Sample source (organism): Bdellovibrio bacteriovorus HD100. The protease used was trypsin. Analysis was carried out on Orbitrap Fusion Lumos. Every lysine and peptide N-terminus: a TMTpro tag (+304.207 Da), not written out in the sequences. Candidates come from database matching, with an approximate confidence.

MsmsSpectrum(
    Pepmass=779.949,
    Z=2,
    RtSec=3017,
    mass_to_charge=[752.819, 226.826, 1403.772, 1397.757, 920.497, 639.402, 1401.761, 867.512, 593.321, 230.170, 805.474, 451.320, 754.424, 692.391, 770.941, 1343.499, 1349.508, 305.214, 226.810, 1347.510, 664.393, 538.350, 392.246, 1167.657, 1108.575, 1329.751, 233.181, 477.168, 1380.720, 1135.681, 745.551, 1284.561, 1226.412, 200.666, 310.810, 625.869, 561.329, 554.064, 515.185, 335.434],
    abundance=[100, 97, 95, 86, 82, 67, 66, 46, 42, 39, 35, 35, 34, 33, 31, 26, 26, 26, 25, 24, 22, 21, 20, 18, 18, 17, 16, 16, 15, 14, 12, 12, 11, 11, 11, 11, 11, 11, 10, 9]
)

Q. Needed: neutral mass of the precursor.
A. Mass (neutral) 1557.883 Da, computed as (m/z − 1.00728) × 2.

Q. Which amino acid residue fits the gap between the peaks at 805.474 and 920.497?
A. With a residue mass of 115.027, aspartate (D) matches the gap of 115.023.

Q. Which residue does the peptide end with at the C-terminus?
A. Lysine, i.e. K.

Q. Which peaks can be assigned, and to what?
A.
- 451.320: y1 +K
- 538.350: y2 +S
- 639.402: y3 +T
- 754.424: y4 +D
- 867.512: y5 +L
- 1167.657: y8 +SNV
- 392.246: b1 +S
- 593.321: b3 +SN
- 692.391: b4 +V
- 805.474: b5 +L
- 920.497: b6 +D
- 1108.575: b8 +TS
- 664.393: a4
- 770.941: precursor-H2O(2+)
- 305.214: cleaved tag

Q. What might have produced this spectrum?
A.
#1 SSNVLDTSK [99%]

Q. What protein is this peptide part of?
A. Uncharacterized protein (Bd2533, Q6MK77), residues 280 to 288.

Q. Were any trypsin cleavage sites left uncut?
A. None.

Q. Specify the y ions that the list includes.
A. y1, y2, y3, y4, y5 and y8.

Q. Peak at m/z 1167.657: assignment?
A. At m/z 1167.657: y8, corresponding to the last 8 residues (SNVLDTSK), charge 1+.